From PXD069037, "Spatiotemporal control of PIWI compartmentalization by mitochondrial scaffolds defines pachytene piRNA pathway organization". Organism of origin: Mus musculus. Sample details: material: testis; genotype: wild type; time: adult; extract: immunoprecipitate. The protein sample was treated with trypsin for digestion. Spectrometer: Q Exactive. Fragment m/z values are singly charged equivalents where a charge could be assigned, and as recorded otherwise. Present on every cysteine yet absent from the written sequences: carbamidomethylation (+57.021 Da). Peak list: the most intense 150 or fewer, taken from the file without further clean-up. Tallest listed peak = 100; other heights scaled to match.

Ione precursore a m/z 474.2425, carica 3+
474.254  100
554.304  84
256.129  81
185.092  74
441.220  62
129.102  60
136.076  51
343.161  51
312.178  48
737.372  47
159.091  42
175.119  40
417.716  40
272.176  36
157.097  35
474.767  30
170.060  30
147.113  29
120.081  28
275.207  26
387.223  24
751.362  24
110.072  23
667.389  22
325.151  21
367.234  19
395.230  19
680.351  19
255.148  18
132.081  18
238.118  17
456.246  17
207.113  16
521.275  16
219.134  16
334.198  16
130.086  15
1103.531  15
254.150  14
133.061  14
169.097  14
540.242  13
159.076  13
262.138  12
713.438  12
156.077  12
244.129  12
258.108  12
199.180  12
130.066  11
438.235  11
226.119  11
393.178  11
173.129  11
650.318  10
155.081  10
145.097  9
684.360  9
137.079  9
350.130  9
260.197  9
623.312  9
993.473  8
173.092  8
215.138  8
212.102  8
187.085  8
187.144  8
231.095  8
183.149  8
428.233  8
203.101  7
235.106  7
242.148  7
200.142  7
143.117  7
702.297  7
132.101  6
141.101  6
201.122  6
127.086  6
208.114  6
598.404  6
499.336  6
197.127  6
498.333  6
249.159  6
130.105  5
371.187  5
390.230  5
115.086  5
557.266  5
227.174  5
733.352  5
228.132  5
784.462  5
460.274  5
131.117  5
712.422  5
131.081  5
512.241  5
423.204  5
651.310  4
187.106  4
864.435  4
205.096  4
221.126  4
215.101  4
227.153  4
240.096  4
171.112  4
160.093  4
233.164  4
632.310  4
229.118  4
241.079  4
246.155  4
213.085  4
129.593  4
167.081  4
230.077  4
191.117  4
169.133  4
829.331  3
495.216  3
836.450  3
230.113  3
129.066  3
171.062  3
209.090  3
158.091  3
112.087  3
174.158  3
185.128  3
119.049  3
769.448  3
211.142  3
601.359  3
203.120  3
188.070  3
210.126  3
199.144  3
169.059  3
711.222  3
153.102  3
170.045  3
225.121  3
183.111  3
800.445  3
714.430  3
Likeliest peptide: WIQEITEMDKK, probability 99%
PTMs: none
Matched intensity: 17%
Backbone bonds with an ion: 8 of 10
From protein: Testis-expressed protein 30 (Tex30, Q3TUU5)
Protein positions: 215-225
Observed mass: 1419.706 Da
Peptide ends: one end was not made by the enzyme
Order taken from the database: W1-Q3
Matched peaks: y_1-H2O 129.102 | y_2-NH3++ 129.593 | y_1-NH3 130.086 | y_1 147.113 | imm(W) 159.091 | imm(W) isotope 160.093 | y_3-NH3++ 187.106 | a_2 272.176 | y_2 275.207 | y_3 390.230 | b_3 428.233 | y_4 521.275 | b_4-NH3 540.242 | b_4 557.266 | y_5-H2O 632.310 | y_5 650.318 | y_6-H2O 733.352 | y_6 751.362 | y_7 864.435 | y_8 993.473 | y_9-H2O 1103.531